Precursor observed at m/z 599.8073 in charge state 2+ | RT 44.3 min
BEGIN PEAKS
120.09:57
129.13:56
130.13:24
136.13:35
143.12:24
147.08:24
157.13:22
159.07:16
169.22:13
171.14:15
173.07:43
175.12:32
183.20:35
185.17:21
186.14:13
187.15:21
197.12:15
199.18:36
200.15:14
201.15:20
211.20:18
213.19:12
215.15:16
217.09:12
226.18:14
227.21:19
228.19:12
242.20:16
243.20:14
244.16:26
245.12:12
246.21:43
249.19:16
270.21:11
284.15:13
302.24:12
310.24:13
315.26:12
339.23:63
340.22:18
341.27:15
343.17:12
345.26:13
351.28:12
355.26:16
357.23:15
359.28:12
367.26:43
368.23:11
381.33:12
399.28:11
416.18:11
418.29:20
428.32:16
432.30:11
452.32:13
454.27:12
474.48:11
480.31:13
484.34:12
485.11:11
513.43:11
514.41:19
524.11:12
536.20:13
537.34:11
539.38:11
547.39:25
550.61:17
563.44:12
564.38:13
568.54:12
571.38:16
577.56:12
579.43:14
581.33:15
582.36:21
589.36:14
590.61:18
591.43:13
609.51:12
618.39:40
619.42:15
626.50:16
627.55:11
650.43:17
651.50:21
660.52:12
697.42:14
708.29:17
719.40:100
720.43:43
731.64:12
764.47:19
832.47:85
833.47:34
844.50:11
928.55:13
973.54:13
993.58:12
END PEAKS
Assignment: (-17.03)-QAAIITAEGDAR
Confidence: 99%
Modifications: cyclisation to pyroglutamate on the N-terminus; Molecular formula: C50H83N15O19; Intensity explained: 36%; Protein: Prohibitin (A0A913WU13); Taxon: Exaiptasia diaphana; Neutral mass: 1197.600 Da
Assigned peaks:
157.13  y1-H2O
175.12  y1
183.20  b2
226.18  a3
246.21  y2
339.23  a4
367.26  b4
368.23  b4 isotope
418.29  y4
452.32  a5
480.31  b5
547.39  y5
564.38  b6-NH3
581.33  b6
618.39  y6
619.42  y6 isotope
719.40  y7
720.43  y7 isotope
764.47  b8-NH3
832.47  y8
833.47  y8 isotope
928.55  y9-NH3

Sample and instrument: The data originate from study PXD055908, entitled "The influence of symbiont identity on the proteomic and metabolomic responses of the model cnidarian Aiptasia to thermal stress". In terms of species, the sample is from Exaiptasia diaphana. Experimental condition: material: host tissue fraction (symbionts removed). The sample was digested using trypsin. The fragmentation method was HCD, and the measurements were made on Orbitrap Fusion Lumos. Fragment tolerance: 0.5 m/z.